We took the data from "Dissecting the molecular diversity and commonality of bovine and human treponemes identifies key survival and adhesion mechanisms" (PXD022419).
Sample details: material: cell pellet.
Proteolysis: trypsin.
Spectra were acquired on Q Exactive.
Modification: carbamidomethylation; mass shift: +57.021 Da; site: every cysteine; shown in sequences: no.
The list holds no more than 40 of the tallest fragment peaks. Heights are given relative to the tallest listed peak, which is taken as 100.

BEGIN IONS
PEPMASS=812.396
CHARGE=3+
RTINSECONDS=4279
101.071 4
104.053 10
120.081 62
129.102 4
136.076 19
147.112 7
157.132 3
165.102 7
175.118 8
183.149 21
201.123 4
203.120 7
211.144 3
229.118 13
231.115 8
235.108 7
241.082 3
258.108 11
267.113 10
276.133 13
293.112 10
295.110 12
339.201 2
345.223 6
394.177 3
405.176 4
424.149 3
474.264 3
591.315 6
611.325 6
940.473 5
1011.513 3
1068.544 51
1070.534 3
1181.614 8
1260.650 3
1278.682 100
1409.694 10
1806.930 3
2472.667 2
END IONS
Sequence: IDFQEYMVMPIGAESIHEAVR - firm, 99%
Modifications: none
Formula: C108H167N27O33S2
Intensity explained: 92%
Cleavages seen: 11 of 20
From protein: Enolase (eno, A0AA87NK67)
Location: 160-180
Precursor neutral mass: 2434.166 Da
Stretches of unproven order: I1-D2, F3-V8, E14-I16, A19-V20
Matched peaks: 1278.682 [y12+], 120.081 [imm. F], 1068.544 [y10+], 183.149 [internal PI-CO], 136.076 [imm. Y], 276.133 [internal FQ], 229.118 [b2+], 295.110 [internal YM], 258.108 [internal QE], 293.112 [internal EY], 104.053 [imm. M], 1409.694 [y13+], 267.113 [internal YM-CO], 175.118 [y1+], 231.115 [internal MV], 1181.614 [y11+], 203.120 [internal MV-CO], 345.223 [y3+], 611.325 [y5+], 591.315 [y11++], 940.473 [y8+], 201.123 [a2+], 101.071 [imm. Q], 405.176 [internal FQE], 474.264 [y4+], 211.144 [internal PI], 394.177 [internal YMV], 424.149 [internal EYM], 1011.513 [y9+], 1260.650 [y12-H2O+], 339.201 [internal PIGA]